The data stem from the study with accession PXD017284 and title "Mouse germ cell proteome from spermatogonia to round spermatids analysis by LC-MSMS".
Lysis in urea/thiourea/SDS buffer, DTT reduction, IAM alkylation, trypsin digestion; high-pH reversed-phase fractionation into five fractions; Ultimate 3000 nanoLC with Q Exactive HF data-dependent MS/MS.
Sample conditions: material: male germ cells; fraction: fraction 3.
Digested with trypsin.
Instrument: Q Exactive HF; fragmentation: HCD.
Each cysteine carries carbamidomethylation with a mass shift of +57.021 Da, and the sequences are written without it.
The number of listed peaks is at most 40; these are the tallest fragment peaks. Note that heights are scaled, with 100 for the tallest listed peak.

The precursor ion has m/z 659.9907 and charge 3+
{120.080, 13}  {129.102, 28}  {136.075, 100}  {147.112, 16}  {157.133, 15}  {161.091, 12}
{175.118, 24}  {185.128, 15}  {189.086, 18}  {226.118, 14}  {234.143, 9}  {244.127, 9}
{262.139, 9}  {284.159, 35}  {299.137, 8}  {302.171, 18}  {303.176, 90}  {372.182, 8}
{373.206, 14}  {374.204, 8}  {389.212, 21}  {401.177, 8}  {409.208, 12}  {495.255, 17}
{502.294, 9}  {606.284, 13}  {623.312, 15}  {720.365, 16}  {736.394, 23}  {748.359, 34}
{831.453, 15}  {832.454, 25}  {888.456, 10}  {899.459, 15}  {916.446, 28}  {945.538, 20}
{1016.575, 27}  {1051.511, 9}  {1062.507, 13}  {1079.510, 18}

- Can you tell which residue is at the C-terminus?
  Lysine [K].

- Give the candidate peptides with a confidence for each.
  - LREEGYPAYYLQGGFSK | very strong

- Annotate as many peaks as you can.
  120.080,immonium F
129.102,y1-H2O+
136.075,immonium Y
147.112,y1+
234.143,y2+
495.255,y5+
606.284,y6-NH3+
623.312,y6+
720.365,a6+
736.394,y7+
748.359,b6+
888.456,a8+
899.459,y8+
916.446,b8+
1051.511,a9+
1079.510,b9+
Apparently also in the isolation window: TSIAIDTIINQK, charge 2, m/z 658.87; its peaks: b2+ 189.086, b3+ 302.171, b4+ 373.206, y3+ 389.212, y4+ 502.294, y7+ 831.453